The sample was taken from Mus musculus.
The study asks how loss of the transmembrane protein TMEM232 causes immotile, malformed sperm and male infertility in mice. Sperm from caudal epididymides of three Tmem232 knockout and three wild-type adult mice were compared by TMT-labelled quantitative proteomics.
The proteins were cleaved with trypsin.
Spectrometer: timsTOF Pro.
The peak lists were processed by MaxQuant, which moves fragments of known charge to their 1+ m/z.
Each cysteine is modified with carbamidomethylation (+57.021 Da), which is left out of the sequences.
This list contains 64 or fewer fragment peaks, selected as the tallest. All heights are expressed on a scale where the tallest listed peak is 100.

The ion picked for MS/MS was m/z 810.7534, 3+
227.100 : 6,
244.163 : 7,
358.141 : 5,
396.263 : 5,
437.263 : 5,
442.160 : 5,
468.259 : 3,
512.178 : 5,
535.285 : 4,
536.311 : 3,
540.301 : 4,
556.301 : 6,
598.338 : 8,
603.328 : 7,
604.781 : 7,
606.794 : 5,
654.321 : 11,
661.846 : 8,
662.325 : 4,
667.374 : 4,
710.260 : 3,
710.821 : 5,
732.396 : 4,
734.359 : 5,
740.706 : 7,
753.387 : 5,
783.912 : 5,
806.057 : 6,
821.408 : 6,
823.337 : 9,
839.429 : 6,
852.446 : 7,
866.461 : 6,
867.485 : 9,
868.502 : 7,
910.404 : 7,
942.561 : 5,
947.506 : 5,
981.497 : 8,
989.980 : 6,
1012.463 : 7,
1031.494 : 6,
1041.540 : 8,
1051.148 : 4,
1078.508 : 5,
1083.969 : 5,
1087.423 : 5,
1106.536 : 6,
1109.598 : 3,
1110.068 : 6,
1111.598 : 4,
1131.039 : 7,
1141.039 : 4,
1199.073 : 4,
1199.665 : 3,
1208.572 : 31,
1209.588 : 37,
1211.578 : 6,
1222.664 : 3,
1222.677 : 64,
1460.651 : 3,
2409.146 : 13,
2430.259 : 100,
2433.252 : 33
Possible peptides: {"GRPLDDVIDKLPEMWETLFR": 0.90}
Theoretical neutral mass: 2429.2413 Da; Error: -1.2 ppm; Share of listed intensity explained: 27%; Bonds covered: 7 of 19; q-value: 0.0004; Species: Mus musculus
Peaks accounted for:
| m/z | ion |
|---|---|
| 358.141 | internal PEM |
| 536.311 | y(4) |
| 603.328 | b(11)-NH3²⁺ |
| 604.781 | y(9)²⁺ |
| 654.321 | b(6) |
| 753.387 | b(7) |
| 839.429 | y(13)²⁺ |
| 866.461 | b(8) |
| 981.497 | b(9) |
| 989.980 | b(17)-NH3²⁺ |
| 1109.598 | b(10) |
| 1208.572 | y(9) |
| 1222.677 | b(11) |